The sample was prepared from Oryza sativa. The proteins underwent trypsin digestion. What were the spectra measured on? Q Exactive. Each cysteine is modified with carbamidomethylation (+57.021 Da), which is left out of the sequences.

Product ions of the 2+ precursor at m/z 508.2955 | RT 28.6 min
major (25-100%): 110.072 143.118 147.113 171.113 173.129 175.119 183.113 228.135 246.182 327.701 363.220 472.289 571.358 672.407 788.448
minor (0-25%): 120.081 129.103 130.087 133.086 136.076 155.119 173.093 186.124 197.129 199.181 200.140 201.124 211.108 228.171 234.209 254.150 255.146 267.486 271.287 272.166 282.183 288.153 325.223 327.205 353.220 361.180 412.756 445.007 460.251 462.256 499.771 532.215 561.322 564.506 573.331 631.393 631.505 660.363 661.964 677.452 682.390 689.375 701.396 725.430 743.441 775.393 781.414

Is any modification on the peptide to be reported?
The answer is no.

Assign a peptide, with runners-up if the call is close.
LNVQVTDVK
ID confidence: highly likely, 90%

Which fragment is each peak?
129.103 = y1-H2O, 130.087 = y1-NH3, 147.113 = y1, 200.140 = a2, 211.108 = b2-NH3, 228.135 = b2, 228.171 = y2-H2O, 246.182 = y2, 327.205 = b3, 462.256 = y4, 499.771 = p-NH3++, 561.322 = y5, 689.375 = y6, 788.448 = y7

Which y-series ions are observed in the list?
y1, y2, y4, y5, y6 and y7.

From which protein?
Malate dehydrogenase, cytoplasmic (Os10g0478200, Q7XDC8), residues 172 to 180.

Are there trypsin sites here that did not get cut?
None.